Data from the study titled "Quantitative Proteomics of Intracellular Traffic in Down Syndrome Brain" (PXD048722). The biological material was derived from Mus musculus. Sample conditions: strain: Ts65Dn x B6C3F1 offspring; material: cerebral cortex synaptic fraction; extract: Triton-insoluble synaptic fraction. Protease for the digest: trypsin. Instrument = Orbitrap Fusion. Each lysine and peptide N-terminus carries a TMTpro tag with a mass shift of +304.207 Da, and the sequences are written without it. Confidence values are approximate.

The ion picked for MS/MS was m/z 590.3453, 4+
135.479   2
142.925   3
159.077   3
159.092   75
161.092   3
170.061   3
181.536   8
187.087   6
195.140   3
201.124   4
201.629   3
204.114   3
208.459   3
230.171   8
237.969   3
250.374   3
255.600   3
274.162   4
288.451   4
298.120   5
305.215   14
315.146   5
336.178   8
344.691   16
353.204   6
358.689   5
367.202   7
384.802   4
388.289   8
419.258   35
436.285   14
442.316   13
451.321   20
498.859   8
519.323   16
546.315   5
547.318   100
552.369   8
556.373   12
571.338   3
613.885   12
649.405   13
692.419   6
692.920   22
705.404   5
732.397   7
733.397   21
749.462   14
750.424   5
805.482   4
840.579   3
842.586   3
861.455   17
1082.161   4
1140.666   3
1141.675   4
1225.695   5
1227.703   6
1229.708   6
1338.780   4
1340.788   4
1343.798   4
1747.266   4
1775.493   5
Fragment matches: y_1 = 451.321, y_2++ = 442.316, y_3++ = 498.859, y_4++ = 556.373, y_5++ = 613.885, y_6++ = 649.405, y_7++ = 692.920, y_8++ = 749.462, b_1 = 419.258, b_2 = 547.318, b_3 = 733.397, b_4 = 861.455, a_2 = 519.323, a_3 = 705.404, int SA = 159.077, int LS = 201.124, int QW = 315.146, imm(W) = 159.092, cleaved tag = 305.215
Possible sequences: {"NQWQLSADDLKK": "99%"}
Matched intensity: 64% | Bonds covered: 11 of 11 | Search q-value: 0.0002 | Species: Mus musculus | Measured neutral mass: 2357.352 Da | Residues whose order the peaks leave open: none